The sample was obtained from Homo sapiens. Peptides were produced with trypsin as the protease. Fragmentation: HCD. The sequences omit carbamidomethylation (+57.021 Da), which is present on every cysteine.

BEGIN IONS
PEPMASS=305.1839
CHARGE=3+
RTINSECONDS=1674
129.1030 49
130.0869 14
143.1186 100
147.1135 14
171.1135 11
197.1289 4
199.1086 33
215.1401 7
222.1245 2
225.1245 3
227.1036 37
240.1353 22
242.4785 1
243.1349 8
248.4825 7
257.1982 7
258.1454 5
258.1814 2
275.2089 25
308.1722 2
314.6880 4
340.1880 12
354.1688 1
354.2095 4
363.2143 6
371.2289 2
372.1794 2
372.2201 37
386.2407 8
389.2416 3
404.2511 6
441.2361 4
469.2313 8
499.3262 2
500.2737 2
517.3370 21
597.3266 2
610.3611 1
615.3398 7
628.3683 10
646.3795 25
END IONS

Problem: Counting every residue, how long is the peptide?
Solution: 8 residues.

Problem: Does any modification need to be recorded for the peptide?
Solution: The answer is no.

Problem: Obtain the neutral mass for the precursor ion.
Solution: 912.530 Da, from (m/z − 1.00728) × 3.

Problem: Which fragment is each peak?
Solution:
m/z 129.1030: y1-H2O
m/z 130.0869: y1-NH3
m/z 143.1186: a2
m/z 147.1135: y1
m/z 171.1135: b2
m/z 199.1086: internal PE-CO
m/z 215.1401: internal EL-CO
m/z 225.1245: internal EL-H2O
m/z 227.1036: internal PE
m/z 240.1353: internal EK-H2O
m/z 243.1349: internal EL
m/z 248.4825: y6(3+)
m/z 257.1982: y2-H2O
m/z 258.1454: internal EK
m/z 258.1814: y2-NH3
m/z 275.2089: y2
m/z 314.6880: y5-H2O(2+)
m/z 340.1880: internal LPE
m/z 354.1688: internal ELE-H2O
m/z 363.2143: y6-H2O(2+)
m/z 371.2289: internal LEK
m/z 372.1794: internal ELE
m/z 372.2201: y6(2+)
m/z 386.2407: y3-H2O
m/z 404.2511: y3
m/z 469.2313: internal PELE
m/z 499.3262: y4-H2O
m/z 500.2737: internal ELEK
m/z 517.3370: y4
m/z 597.3266: internal PELEK
m/z 628.3683: y5-H2O
m/z 646.3795: y5

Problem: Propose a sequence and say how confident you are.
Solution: GLPELEKK
Confidence: confident
Other possibilities: none